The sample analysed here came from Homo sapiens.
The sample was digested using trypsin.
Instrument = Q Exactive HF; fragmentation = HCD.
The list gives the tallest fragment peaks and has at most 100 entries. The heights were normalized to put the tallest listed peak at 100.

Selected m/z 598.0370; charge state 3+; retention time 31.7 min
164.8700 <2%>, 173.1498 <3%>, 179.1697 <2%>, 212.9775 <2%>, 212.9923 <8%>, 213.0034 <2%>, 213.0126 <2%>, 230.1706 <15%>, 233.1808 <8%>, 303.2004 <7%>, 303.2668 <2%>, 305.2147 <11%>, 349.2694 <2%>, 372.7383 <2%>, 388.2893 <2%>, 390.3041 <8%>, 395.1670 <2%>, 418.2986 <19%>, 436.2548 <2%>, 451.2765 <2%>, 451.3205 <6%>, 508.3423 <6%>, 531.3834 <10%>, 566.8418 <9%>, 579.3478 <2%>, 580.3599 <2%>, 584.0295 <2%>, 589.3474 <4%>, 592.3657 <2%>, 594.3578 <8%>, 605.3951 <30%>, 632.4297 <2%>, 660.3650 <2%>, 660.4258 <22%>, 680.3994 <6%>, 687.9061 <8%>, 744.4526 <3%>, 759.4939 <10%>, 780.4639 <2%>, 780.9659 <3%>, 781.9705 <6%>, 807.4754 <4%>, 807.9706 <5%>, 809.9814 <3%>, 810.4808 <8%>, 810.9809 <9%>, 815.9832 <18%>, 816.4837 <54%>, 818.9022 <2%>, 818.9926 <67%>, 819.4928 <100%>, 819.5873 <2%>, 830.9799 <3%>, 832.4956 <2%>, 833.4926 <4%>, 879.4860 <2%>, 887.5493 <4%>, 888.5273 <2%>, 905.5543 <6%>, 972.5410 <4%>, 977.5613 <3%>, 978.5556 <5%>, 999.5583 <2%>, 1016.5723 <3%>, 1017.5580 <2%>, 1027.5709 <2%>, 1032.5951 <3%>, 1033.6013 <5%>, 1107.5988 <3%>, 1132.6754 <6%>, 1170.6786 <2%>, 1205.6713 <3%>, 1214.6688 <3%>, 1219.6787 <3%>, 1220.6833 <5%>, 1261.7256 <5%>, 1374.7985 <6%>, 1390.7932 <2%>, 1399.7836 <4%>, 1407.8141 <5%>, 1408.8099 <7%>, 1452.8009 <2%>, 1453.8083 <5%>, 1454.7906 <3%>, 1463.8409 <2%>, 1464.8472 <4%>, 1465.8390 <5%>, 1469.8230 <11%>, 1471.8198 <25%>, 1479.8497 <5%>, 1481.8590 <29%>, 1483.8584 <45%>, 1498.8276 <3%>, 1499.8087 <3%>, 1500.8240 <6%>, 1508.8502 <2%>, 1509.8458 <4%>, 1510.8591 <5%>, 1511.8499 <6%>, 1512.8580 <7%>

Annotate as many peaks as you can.
303.2004 = y3 2+; 305.2147 = cleaved tag; 372.7383 = y4-NH3 2+; 390.3041 = a1; 418.2986 = b1; 451.3205 = y1; 508.3423 = y2; 531.3834 = b2; 566.8418 = y8 2+; 592.3657 = precursor-NH3 3+; 594.3578 = b8 2+; 605.3951 = y3; 632.4297 = a3; 660.4258 = b3; 687.9061 = y10 2+; 759.4939 = b4; 887.5493 = b5; 888.5273 = y6-NH3; 905.5543 = y6; 1016.5723 = y7-NH3; 1033.6013 = y7; 1132.6754 = y8; 1170.6786 = b8-NH3; 1261.7256 = y9; 1374.7985 = y10

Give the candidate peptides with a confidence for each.
1. (+304.21)-LLEVQGSRPGK(+304.21) (high, 99%)

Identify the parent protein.
Serine/threonine-protein phosphatase PP1-alpha catalytic subunit (PPP1CA, P62136), residues 16 to 26.